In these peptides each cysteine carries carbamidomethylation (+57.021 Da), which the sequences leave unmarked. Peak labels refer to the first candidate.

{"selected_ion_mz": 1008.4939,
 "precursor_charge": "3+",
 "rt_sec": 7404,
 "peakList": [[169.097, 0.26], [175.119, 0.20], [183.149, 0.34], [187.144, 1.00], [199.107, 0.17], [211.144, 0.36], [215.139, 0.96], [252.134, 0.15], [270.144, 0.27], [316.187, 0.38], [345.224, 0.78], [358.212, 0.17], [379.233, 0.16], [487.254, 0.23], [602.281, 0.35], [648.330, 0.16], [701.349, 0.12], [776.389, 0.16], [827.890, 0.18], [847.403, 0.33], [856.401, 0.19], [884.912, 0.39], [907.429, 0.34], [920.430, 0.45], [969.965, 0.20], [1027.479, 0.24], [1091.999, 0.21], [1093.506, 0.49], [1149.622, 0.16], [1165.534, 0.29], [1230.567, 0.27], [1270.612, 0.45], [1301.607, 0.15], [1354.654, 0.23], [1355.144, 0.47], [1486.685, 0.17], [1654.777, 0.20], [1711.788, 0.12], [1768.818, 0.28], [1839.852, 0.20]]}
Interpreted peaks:
175.119  y_1
345.224  y_3
648.330  y_6
776.389  y_7
907.429  y_8
1093.506  y_9
1230.567  y_10
1301.607  y_11
1486.685  y_14
1654.777  y_16
827.890  y_16++
1711.788  y_17
856.401  y_17++
1768.818  y_18
884.912  y_18++
1839.852  y_19
920.430  y_19++
969.965  y_20++
1027.479  y_21++
1091.999  y_22++
1165.534  y_23++
1270.612  y_25++
1354.654  y_27++
215.139  b_2
316.187  b_3
847.403  y_17-H2O++
187.144  a_2
169.097  internal PA
183.149  internal PL-CO
199.107  internal TP
211.144  internal PL
252.134  internal TPA-H2O
270.144  internal TPA
358.212  internal PLF
379.233  internal PAPL
487.254  internal PLFE
602.281  internal PLFED
701.349  internal PLFEDV
1355.144  y_27++ isotope
Candidate sequences:
#1 TLTPAPLFEDVAGGPAGGAAHWMQTSDGLR [99%]
Modifications: none
Molecular formula: C133H203N37O42S
Precursor mass error: -0.3 ppm
Species: Ruegeria pomeroyi
Residues whose order the peaks leave open: T1-L2, P4-A5, P6-L7, P15-A16, G17-A19, T25-D27, G28-L29

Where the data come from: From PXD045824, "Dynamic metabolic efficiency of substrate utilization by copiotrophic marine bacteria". Species in the dataset: Alteromonas macleodii and Ruegeria pomeroyi DSS-3. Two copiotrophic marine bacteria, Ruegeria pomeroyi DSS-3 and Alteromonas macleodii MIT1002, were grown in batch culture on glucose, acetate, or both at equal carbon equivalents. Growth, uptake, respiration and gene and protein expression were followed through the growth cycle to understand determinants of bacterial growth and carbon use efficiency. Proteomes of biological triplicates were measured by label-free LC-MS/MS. Recorded for this sample: strain: DSS-3; material: cells; medium: glucose + acetate. Proteins were digested with trypsin. MS instrument: Orbitrap Fusion.